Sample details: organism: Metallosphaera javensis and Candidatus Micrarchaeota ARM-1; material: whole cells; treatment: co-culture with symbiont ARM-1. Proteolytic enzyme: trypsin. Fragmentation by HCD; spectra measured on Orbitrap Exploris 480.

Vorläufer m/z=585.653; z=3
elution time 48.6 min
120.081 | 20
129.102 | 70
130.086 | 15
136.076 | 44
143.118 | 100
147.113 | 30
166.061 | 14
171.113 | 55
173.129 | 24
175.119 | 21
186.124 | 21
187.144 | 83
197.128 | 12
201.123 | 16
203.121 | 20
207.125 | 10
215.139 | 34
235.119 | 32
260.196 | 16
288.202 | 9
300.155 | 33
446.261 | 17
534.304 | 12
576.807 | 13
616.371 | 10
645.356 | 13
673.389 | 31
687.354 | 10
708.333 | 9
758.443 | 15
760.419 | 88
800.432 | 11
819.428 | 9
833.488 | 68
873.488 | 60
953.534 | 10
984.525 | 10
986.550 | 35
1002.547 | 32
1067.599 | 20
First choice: TLGTSLDPHPAYLTIR, probability 90%
Theoretical neutral mass: 1753.9363 Da; Cleavages seen: 5 of 15; Precursor neutral mass: 1753.937 Da; Order not shown by the fragments: T1-L2, G3-D7, P8-H9, P10-T14
Marked peaks: 175.119 [y1 +R], 288.202 [y2 +I], 833.488 [y7], 1067.599 [y9 +PH], 534.304 [y9++], 215.139 [b2 +TL], 186.124 [y3-H2O++], 197.128 [b2-H2O], 187.144 [a2], 136.076 [imm Y]